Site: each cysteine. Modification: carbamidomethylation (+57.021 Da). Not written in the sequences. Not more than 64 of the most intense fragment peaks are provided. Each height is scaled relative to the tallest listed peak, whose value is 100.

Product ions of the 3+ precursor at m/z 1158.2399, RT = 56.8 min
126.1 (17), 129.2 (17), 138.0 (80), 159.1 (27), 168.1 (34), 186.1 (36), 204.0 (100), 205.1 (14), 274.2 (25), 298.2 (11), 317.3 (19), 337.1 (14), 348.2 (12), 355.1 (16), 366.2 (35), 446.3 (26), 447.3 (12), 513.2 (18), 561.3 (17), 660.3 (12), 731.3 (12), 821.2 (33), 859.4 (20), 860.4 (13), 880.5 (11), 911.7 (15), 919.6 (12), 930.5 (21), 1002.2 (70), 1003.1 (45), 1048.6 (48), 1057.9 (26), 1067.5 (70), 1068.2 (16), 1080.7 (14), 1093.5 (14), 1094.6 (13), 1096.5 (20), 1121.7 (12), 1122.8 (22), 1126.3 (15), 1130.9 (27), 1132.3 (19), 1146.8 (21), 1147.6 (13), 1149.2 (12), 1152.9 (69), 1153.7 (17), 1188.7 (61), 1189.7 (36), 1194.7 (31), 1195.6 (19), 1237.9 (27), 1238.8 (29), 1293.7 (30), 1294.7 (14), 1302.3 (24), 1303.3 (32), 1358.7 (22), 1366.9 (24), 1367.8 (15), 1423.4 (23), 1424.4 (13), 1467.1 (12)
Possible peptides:
1. WSGPLSLQEVDEQ[Deamidated]PQHPLHVTYAGAAVDELGK	toss-up, 45%
2. WSGPLSLQEVDEQPQ[Deamidated]HPLHVTYAGAAVDELGK	toss-up, 40%
3. WSGPLSLQ[Deamidated]EVDEQPQHPLHVTYAGAAVDELGK	long shot, 5%
Localization is not certain.
Protein: Phosphatidylethanolamine-binding protein 1 (PEBP1, P30086)
Peaks accounted for (best match): y2+ = 204.0, y19++ = 1002.2, y30+++ = 1067.5, y22++ = 1188.7, y29+++ = 1048.6, y2-H2O+ = 186.1, y7++ = 366.2, y16++ = 821.2, y12+ = 1194.7, y13+ = 1293.7, y4+ = 446.3, b2+ = 274.2, y25++ = 1366.9, y26++ = 1423.4, y10+ = 930.5, y9+ = 859.4, y31+++ = 1096.5, y3+ = 317.3, y1-H2O+ = 129.2, y5+ = 561.3, y25+++ = 911.7, y11+ = 1093.5, y13+ isotope = 1294.7, y9+ isotope = 860.4, y6+ = 660.3, y7+ = 731.3, y27++ = 1467.1, y17-H2O++ = 880.5

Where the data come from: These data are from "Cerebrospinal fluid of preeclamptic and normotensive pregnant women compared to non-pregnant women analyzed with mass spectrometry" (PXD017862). The sample is from Homo sapiens. The study asks whether pregnancy-related proteins in cerebrospinal fluid are associated with preeclampsia. CSF collected at spinal anesthesia from preeclamptic women, normotensive pregnant women and non-pregnant women was compared by label-free proteomics. Conditions of this sample: material: cerebrospinal fluid; clinical group: non-pregnant. Proteolysis was carried out with trypsin. Recorded with HCD fragmentation (instrument: Orbitrap Fusion Lumos). Expect fragment mass errors of up to 0.5 m/z.